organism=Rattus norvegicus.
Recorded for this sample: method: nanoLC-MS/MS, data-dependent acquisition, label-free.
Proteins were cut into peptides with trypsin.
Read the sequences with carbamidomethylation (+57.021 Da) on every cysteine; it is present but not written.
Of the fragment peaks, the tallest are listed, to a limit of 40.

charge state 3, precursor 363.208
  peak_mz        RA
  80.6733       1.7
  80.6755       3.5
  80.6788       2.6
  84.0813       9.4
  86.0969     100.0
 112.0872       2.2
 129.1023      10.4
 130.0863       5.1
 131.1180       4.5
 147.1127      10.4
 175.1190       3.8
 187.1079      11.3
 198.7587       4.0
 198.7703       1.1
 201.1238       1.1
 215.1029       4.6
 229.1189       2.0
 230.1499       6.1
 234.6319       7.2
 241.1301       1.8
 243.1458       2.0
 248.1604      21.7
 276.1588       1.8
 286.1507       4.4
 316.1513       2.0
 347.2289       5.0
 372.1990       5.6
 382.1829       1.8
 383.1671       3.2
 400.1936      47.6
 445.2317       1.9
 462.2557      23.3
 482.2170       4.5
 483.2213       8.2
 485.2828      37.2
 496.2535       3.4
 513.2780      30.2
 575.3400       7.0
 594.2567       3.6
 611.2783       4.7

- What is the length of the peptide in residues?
  Its length is 9 residues.

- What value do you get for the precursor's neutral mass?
  1086.602 Da; that is (m/z − 1.00728) times 3.

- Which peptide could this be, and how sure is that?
  RENIIDVTK
Posterior probability: 99%

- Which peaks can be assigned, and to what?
  86.0969: imm. L/I; 400.1936: b3; 485.2828: a4; 513.2780: b4; 462.2557: y4; 248.1604: y2; 187.1079: internal-DV-28; 129.1023: y1-18; 147.1127: y1; 84.0813: imm. K-17; 575.3400: y5; 230.1499: y2-18; 372.1990: a3; 130.0863: y1-17; 347.2289: y3; 215.1029: internal-DV; 286.1507: b2; 496.2535: b4-17; 383.1671: b3-17; 112.0872: imm. R-17; 316.1513: internal-DVT; 229.1189: internal-ID; 445.2317: y4-17; 382.1829: b3-18; 201.1238: internal-VT

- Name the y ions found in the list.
  y1, y2, y3, y4 and y5.

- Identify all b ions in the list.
  b2, b3 and b4.